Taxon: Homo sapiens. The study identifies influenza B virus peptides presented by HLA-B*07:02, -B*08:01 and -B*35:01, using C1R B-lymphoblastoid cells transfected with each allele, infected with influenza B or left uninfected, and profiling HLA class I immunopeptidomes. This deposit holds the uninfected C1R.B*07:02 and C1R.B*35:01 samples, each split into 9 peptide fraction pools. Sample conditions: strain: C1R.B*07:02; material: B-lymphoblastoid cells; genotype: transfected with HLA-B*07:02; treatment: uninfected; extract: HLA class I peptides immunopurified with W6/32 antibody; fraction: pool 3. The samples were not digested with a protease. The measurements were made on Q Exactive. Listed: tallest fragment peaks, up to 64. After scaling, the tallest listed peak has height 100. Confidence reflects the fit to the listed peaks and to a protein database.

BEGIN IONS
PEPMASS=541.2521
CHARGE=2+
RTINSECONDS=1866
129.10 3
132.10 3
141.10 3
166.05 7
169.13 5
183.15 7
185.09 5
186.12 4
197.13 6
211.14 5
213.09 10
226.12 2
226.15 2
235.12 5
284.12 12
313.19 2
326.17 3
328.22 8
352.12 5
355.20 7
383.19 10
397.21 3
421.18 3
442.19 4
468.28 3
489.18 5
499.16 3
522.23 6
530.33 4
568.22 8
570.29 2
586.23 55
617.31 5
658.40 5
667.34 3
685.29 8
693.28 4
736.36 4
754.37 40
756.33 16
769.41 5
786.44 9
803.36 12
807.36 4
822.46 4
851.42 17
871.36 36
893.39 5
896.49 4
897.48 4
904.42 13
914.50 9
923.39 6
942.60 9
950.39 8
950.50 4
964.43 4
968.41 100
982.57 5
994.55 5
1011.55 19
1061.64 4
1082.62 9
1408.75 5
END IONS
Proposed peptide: LPDAVPHGEM[+15.9949]
Probability: 0.99
Modified residues: oxidation on M10
Explained intensity: 58%
Bonds covered: 8 of 9
Protein's organism: Homo sapiens
Order not shown by the fragments: G8-E9
Marked peaks:
166.05  y1
169.13  internal VP-CO
183.15  a2
197.13  internal VP
211.14  b2
213.09  internal PD
235.12  internal PH
284.12  internal PDA
326.17  b3
352.12  y3
383.19  internal PDAV
397.21  b4
421.18  internal PHGE
489.18  y4
522.23  y5-CH4SO
568.22  y5-H2O
586.23  y5
617.31  internal PDAVPH
685.29  y6
756.33  y7
807.36  y8-CH4SO
871.36  y8
904.42  y9-CH4SO
950.39  y9-H2O
968.41  y9
Likely co-fragmented peptide: SPKPGTGEPVL (2+, m/z 541.30): y1 132.10, b2 185.09, b3 313.19, y3 328.22, b8 754.37, y8 769.41, b9 851.42, b10 950.50, y10 994.55